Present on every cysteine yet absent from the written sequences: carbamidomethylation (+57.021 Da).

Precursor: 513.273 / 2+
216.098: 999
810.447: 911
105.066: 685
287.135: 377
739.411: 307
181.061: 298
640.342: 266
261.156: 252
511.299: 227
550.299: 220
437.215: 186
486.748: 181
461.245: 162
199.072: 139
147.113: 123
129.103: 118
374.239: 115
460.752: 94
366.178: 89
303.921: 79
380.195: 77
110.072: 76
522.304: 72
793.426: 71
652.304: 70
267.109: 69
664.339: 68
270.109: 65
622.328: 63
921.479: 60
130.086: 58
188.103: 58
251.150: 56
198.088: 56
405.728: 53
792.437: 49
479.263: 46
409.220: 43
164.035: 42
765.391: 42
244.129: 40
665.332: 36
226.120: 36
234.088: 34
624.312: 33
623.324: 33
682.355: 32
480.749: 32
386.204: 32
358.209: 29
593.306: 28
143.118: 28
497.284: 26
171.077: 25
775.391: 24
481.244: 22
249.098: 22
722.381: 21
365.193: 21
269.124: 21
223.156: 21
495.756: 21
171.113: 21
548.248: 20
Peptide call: EGVHAGTINK
Assignment confidence: highly likely
Other possibilities: none close
Chemical formula: C43H72N14O15
Calculated mass: 1024.5302 Da
Share of listed intensity explained: 12%
Backbone bonds with an ion: 3 of 9
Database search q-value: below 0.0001
Source protein: Isoform 2 of Profilin-2 (Pfn2, Q9JJV2-2)
Position in protein: 117-126
Taxon: Mus musculus
Measured neutral mass: 1024.531 Da
Order taken from the database: E1-T7
Labelled peaks: y2 = 261.156, y1 = 147.113, y1-18 = 129.103, y3 = 374.239, imm. H = 110.072, b7 = 652.304, y1-17 = 130.086, b8 = 765.391, y2-17 = 244.129, a7 = 624.312

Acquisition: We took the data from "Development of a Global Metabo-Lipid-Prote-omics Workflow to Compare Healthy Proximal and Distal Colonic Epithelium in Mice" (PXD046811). organism=Mus musculus. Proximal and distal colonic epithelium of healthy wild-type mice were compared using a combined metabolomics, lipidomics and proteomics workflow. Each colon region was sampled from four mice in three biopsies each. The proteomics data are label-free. Sample details: genotype: wild type; health: healthy. Peptides were produced with trypsin as the protease. Acquisition details: instrument Q Exactive HF-X, fragmentation HCD.